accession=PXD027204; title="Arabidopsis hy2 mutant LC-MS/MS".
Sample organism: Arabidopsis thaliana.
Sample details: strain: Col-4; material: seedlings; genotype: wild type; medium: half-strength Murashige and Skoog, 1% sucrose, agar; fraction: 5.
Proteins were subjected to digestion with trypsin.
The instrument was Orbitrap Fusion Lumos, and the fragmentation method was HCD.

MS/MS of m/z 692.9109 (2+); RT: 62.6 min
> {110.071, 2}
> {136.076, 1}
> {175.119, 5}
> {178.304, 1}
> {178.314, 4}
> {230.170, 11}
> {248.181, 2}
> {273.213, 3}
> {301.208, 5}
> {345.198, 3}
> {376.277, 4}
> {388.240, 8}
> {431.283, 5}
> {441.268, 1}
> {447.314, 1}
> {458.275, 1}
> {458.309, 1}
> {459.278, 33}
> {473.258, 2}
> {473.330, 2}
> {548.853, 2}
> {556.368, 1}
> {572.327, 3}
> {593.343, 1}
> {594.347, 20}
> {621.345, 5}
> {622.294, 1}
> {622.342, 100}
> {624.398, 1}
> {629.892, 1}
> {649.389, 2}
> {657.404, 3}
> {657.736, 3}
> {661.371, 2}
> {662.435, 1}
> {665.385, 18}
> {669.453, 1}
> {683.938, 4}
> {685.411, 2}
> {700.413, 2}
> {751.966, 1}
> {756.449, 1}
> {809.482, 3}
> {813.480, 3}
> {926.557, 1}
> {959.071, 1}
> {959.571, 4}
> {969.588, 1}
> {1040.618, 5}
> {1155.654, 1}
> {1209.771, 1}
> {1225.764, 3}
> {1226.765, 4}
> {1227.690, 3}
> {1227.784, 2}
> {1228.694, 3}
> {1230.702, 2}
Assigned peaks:
175.119	y1
700.413	y7
969.588	y10
1040.618	y11
345.198	b1
473.258	b3
572.327	b4
685.411	b5
756.449	b6
926.557	b8
388.240	a2
230.170	cleaved tag
Candidate sequences:
#1 (tmt)-DAGVIAGLNVAR (90%)
Molecular formula: C57[13C]4H106N17[15N]O18; Theoretical neutral mass: 1383.8037 Da; Precursor mass error: +2.6 ppm; Matched intensity: 14%; Cleavages seen: 8 of 11; Precursor neutral mass: 1383.807 Da